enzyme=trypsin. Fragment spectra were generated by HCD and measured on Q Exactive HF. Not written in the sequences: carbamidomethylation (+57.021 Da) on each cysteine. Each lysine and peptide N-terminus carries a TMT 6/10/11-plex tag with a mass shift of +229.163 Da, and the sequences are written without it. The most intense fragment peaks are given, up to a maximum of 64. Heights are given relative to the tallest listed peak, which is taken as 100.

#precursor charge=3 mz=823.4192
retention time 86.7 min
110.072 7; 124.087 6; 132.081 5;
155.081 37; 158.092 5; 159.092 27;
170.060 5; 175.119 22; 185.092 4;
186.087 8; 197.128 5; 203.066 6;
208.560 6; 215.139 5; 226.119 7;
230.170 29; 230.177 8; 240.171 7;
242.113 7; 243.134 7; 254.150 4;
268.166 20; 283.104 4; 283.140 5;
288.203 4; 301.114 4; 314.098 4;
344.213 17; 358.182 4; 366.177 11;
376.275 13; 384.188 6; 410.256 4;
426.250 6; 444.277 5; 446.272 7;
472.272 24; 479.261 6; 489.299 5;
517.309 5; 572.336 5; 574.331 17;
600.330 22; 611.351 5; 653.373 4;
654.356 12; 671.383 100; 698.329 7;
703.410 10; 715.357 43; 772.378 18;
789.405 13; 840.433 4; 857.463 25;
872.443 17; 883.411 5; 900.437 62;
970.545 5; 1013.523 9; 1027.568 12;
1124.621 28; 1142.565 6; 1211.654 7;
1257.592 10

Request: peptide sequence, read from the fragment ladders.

The precursor, m/z 823.4192 with charge state 3+, has neutral mass 2467.236 Da.

y series, read from the C-terminus, starting from water plus a proton (19.018):
y1 175.119: +156.101 = R
y2 288.203: +113.084 = L/I
y4 446.272: +158.069 = a gap, perhaps A + S, or G + T
y5 517.309: +71.037 = A
y6 574.331: +57.022 = G
y7 671.383: +97.052 = P
y8 857.463: +186.080 = W
y9 970.545: +113.082 = L/I
y10 1027.568: +57.023 = G
y11 1124.621: +97.053 = P
y12 1211.654: +87.033 = S
From the final y ion to the whole peptide (MH+): 1256.59 = a gap, left open

From the N-terminus, the b series, with one proton (1.007) as its origin:
b1 344.213: +343.206 = N with the terminal +229.16
b2 472.272: +128.059 = Q
b3 600.330: +128.058 = Q
b4 715.357: +115.027 = D
b5 772.378: +57.021 = G
b6 900.437: +128.059 = Q
b7 1013.523: +113.086 = L/I
b8 1142.565: +129.042 = E
b9 1257.592: +115.027 = D

These singly charged ions give only part of the sequence: NQQDGQLEDSPGLWPGA[gap 158.069]LR. Each L may be isoleucine.

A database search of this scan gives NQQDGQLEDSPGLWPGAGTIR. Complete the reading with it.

158.069 Da is GT, whose residues add up to 158.069.
The whole peptide comes to 2467.229 Da, against 2467.236 measured.

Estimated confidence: 0.99
Assigned peaks: 155.081 [internal PG], 158.092 [y1-NH3+], 159.092 [immonium W], 175.119 [y1+], 185.092 [internal SP], 186.087 [internal GQ], 197.128 [internal TI-H2O], 203.066 [internal DS], 215.139 [internal TI], 226.119 [internal PGA], 230.170 [cleaved tag], 242.113 [internal SPG], 243.134 [internal LE], 268.166 [internal PGL], 283.140 [internal PGAG], 288.203 [y2+], 301.114 [internal QDG], 344.213 [b1+], 384.188 [internal PGAGT], 444.277 [a2+], 446.272 [y4+], 472.272 [b2+], 517.309 [y5+], 572.336 [a3+], 574.331 [y6+], 600.330 [b3+], 653.373 [y7-H2O+], 654.356 [y7-NH3+], 671.383 [y7+], 698.329 [b4-NH3+], 715.357 [b4+], 772.378 [b5+], 840.433 [y8-NH3+], 857.463 [y8+], 872.443 [a6+], 883.411 [b6-NH3+], 900.437 [b6+], 970.545 [y9+], 1013.523 [b7+], 1027.568 [y10+], 1124.621 [y11+], 1142.565 [b8+], 1211.654 [y12+], 1257.592 [b9+]